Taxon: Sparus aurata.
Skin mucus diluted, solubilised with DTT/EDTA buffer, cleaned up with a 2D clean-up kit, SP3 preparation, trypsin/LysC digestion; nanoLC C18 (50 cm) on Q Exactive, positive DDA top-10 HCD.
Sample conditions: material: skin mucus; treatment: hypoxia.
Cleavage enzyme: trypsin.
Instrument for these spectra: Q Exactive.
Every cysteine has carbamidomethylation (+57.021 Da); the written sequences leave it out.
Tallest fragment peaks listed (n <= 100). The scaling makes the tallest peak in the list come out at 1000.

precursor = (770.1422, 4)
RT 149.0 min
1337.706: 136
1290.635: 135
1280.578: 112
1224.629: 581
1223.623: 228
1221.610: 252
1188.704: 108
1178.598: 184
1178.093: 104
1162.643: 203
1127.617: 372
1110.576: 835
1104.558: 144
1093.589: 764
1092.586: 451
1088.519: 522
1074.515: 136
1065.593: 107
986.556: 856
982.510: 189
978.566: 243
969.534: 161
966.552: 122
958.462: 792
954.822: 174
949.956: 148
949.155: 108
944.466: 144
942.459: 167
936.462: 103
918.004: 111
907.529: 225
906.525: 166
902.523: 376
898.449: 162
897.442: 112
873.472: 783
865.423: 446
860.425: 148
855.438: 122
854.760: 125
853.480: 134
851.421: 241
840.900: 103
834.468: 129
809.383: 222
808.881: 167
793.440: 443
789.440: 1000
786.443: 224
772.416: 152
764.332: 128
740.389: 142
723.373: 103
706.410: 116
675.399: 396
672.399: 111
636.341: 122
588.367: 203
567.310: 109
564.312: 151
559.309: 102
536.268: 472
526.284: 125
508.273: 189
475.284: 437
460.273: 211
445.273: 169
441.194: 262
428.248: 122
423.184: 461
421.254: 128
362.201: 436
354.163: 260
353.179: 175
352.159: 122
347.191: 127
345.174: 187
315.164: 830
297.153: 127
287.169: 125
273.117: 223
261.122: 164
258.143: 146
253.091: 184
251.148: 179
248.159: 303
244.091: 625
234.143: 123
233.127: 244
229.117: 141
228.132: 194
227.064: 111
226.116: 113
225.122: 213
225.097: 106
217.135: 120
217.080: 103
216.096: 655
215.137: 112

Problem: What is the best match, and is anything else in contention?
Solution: SQGILHSFSGTETDRIWPYINSLLNTK, probability 90%

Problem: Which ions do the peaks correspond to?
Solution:
- y7+, 789.44
- int. INS, 315.16
- b17++, 958.46
- b2+, 216.10
- b19++, 1088.52
- b16++, 865.42
- y4+, 475.28
- y3+, 362.20
- y6+, 675.40
- y8+, 902.52
- y2+, 248.16
- y21++, 1221.61
- b3+, 273.12
- b15++ isotope, 809.38
- y10+, 1162.64
- y5+, 588.37
- y3-NH3+, 345.17
- y20++ isotope, 1178.60
- y25+++, 954.82
- b15++, 808.88
- y7-NH3+, 772.42
- y22+++, 860.43
- b17-NH3++, 949.96
- y19++, 1104.56
- int. GILH, 421.25
- int. INS-H2O, 297.15
- b6+, 636.34
- int. INSL, 428.25
- y9+, 1065.59
- y20++, 1178.09
- b7+, 723.37

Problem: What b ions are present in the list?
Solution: b2, b3, b6, b7, b15, b16, b17 and b19.

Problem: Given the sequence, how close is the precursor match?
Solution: The mass error is -7.2 ppm, as the calculated m/z is 770.1477.

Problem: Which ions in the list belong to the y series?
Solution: y2, y3, y4, y5, y6, y7, y8, y9, y10, y19, y20, y21, y22 and y25.

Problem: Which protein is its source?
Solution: GTP:AMP phosphotransferase AK3, mitochondrial (AK4, A0A671VDT3), residues 186 to 212.